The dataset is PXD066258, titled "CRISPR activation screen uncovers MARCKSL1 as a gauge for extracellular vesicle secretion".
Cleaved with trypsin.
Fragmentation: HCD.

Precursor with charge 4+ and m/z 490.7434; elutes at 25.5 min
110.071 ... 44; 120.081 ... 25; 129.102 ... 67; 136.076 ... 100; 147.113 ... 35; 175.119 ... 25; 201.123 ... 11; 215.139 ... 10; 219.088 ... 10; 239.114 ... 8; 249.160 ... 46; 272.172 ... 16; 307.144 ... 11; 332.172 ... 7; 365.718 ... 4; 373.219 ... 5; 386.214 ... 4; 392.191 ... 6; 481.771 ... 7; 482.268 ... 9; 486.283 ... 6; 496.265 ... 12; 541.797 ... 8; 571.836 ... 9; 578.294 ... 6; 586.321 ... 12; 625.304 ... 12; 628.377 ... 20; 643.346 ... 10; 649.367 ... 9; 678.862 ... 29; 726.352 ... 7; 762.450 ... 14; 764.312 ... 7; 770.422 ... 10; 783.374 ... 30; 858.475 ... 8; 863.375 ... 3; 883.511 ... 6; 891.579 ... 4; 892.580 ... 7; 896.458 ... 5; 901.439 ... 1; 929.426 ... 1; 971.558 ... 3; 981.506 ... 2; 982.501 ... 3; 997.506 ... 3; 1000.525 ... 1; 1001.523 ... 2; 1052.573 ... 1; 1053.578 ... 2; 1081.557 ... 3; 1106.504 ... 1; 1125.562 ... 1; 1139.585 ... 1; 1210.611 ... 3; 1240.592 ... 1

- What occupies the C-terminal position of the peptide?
  Arginine (R).

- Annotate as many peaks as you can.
    175.119 y1
  272.172 y2
  496.265 y4
  625.304 y5
  726.352 y6
  783.374 y7
  392.191 y7++
  896.458 y8
  997.506 y9
  1125.562 y11
  1240.592 y12
  249.160 a2
  215.139 int TL
  110.071 H immonium
  136.076 Y immonium

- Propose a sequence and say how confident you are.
  1) YIWEKDGATLGTESHPR, 99%